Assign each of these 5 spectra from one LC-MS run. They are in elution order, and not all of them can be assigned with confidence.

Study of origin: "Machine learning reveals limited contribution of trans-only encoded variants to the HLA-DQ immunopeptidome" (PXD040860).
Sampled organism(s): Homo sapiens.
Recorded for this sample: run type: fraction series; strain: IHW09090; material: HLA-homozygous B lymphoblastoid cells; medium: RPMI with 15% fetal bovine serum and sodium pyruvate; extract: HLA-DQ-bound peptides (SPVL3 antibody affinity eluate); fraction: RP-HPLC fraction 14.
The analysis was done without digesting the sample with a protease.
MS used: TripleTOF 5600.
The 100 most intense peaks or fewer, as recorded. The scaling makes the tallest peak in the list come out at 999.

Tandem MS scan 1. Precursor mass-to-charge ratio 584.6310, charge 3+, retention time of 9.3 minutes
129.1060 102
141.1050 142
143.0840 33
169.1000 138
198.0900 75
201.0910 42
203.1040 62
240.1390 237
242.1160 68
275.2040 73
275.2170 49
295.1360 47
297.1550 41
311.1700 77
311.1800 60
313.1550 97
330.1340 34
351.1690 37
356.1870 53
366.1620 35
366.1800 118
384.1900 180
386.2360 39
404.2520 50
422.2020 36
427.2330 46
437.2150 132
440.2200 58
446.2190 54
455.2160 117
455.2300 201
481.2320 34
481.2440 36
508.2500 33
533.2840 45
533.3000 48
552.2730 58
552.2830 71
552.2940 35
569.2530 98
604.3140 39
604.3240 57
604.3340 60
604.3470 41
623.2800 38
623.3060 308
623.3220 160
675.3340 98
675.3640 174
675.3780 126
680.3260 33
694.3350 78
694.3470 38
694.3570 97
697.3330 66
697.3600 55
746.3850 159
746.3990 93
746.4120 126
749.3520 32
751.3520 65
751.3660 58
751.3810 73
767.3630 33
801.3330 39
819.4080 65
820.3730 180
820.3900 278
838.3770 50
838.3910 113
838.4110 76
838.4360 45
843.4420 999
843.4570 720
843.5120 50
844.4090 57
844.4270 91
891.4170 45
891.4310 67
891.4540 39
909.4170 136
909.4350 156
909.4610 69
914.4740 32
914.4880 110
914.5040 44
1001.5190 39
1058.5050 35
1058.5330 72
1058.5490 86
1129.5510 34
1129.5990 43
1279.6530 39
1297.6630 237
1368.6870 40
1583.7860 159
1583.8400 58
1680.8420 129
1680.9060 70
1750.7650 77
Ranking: {"APGSAAPAAGSAPAAAEEKK": "99%"}
Peaks accounted for:
  843.4570 y8
  820.3900 b11-18
  1297.6630 y14
  455.2300 b6
  384.1900 b5
  675.3640 y6
  623.3220 b8
  1583.7860 y18
  909.4350 b12
  141.1050 a2
  169.1000 b2
  437.2150 b6-18
  1680.8420 y19
  366.1800 b5-18
  455.2160 internal PAAGSA
  914.4880 y9
  569.2530 internal PAAAEE
  313.1550 b4
  746.3990 y7
  1058.5490 y11
  311.1700 internal AAPA
  838.4110 b11
  275.2040 y2
  242.1160 internal PGS
  891.4310 b12-18
  604.3340 y5
  552.2730 b7
  751.3660 b10
  356.1870 a5
  404.2520 y3
  533.3000 y4
  295.1360 b4-18
  427.2330 a6
  1129.5990 y12
  297.1550 internal PAAG
  1368.6870 y15
  1001.5190 y10
  386.2360 y3-18
  1279.6530 y14-18
  694.3470 b9
  481.2440 internal PGSAAP
  143.0840 internal AA

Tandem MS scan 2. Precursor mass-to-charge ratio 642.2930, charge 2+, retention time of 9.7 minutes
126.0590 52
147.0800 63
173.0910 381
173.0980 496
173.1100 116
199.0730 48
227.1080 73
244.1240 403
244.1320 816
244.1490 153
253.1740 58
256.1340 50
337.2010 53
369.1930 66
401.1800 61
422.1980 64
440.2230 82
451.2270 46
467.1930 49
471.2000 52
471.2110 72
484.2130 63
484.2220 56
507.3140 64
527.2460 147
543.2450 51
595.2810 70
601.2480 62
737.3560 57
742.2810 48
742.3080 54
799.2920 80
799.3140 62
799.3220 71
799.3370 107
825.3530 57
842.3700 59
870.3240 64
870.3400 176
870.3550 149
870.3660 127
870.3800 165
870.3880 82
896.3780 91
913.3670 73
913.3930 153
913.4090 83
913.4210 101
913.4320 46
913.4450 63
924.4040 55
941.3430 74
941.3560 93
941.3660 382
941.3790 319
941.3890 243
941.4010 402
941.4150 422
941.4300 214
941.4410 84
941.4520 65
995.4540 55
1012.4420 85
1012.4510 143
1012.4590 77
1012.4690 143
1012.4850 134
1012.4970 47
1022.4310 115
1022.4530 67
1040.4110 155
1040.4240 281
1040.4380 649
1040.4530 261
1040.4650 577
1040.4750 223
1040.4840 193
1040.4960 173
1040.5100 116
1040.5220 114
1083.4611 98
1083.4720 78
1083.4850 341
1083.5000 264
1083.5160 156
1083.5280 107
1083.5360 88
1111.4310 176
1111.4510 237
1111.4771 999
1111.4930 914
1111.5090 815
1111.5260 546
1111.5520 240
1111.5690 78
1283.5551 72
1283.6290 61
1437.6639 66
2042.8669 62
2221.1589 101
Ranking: {"RPDDEEGAAVAPG": "98%"}
Peaks accounted for:
  244.1320 y3
  1111.5090 b11
  1040.4650 b10
  941.4010 b9
  173.0910 y2
  1083.5000 a11
  870.3550 b8
  1012.4690 a10
  1012.4420 y11-18
  913.4090 a9
  799.3220 b7
  1022.4530 b10-18
  369.1930 b3
  484.2130 b4
  842.3700 a8
  742.3080 b6
  471.2000 b9(2+)
  467.1930 b4-17

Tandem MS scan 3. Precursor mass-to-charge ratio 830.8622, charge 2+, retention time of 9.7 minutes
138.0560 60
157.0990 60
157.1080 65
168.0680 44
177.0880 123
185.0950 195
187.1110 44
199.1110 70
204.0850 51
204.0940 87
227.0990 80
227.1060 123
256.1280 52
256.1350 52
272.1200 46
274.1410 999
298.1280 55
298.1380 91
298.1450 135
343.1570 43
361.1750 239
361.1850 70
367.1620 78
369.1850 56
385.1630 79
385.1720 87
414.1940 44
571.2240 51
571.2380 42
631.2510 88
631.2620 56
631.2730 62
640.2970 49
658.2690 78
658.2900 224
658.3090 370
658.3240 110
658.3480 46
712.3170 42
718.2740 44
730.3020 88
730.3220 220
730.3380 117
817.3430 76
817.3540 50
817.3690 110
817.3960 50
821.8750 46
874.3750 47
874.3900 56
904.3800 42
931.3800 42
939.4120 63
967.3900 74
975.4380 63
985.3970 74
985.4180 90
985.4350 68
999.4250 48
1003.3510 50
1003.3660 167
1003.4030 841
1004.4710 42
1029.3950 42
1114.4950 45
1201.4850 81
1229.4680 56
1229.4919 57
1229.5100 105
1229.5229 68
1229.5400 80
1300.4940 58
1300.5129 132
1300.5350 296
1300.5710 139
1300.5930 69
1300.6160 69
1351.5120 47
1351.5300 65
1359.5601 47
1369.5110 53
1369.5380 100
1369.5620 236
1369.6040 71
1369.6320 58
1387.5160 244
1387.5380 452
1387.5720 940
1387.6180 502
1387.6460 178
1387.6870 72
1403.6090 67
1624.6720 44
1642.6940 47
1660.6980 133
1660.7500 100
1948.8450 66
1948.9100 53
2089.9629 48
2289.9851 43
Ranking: {"KEEEDVSGEPEASPSA": "99%"}
Peaks accounted for:
  274.1410 y3
  1387.5720 b13
  1003.4030 b9
  658.3090 y7
  361.1750 y4
  1369.5620 b13-18
  730.3220 b6
  185.0950 internal SP
  1300.5710 b12
  177.0880 y2
  227.1060 internal EP
  298.1380 internal PEA
  985.4180 b9-18
  385.1720 internal PEAS
  199.1110 internal EP-28
  1229.5229 b11
  1403.6090 y14
  975.4380 a9
  157.0990 internal SP-28
  369.1850 b3-18
  631.2620 b5
  256.1280 y3-18
  817.3540 b7
  640.2970 y7-18
  874.3750 b8
  821.8750 precursor-18(2+)
  187.1110 internal VS
  414.1940 y5-18
  343.1570 y4-18
  712.3170 b6-18
  931.3800 y10

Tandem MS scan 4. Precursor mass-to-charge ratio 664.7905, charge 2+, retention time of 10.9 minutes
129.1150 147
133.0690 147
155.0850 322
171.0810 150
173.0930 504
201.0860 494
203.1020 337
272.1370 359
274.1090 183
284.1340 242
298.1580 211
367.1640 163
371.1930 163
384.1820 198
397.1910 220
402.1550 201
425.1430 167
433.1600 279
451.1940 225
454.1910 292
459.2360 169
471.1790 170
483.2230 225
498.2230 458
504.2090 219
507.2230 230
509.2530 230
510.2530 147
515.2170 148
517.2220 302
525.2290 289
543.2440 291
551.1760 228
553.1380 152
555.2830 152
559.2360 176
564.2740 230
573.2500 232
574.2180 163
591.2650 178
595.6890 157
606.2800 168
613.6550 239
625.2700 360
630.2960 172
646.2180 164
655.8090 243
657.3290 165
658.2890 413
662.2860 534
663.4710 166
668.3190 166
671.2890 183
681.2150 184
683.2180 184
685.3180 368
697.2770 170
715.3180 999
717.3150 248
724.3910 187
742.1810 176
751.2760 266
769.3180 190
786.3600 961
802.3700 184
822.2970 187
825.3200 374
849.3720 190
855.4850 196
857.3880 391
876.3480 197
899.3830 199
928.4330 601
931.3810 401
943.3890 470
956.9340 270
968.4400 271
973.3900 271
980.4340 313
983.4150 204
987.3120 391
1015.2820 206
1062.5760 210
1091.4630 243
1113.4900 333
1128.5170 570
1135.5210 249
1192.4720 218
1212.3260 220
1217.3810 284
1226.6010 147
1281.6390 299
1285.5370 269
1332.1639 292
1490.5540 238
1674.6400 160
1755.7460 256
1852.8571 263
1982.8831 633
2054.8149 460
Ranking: {"AEAEAAAGPGPCER": "90%"}
Peaks accounted for:
  715.3180 y7
  786.3600 y8
  928.4330 y10
  1128.5170 y12
  173.0930 a2
  201.0860 b2
  658.2890 y6
  857.3880 y9
  454.1910 b5-18
  543.2440 b6
  525.2290 b6-18
  655.8090 precursor-18(2+)
  504.2090 y4
  769.3180 y8-17
  671.2890 b8
  129.1150 imm R

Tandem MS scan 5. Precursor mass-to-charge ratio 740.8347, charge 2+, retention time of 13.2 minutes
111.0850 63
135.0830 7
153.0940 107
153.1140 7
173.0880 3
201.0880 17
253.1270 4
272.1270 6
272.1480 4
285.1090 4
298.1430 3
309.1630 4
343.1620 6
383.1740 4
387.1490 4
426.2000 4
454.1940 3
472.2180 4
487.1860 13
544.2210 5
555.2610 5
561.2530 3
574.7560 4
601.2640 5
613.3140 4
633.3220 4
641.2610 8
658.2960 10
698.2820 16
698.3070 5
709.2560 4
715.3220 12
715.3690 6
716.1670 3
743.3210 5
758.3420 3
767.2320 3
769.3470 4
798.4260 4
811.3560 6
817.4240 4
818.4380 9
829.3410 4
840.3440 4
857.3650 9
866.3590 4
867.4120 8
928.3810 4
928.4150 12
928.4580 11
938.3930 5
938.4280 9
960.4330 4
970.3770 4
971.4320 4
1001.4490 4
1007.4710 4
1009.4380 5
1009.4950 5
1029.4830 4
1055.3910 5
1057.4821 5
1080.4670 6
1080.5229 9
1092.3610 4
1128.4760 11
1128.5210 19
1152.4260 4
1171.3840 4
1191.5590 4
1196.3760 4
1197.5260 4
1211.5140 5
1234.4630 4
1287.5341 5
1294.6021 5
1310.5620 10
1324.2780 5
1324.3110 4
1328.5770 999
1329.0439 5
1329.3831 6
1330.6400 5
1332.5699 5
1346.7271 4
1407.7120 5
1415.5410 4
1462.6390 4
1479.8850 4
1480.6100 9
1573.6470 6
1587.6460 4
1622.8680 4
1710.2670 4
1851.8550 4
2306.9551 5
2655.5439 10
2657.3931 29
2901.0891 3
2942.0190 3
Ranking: not identified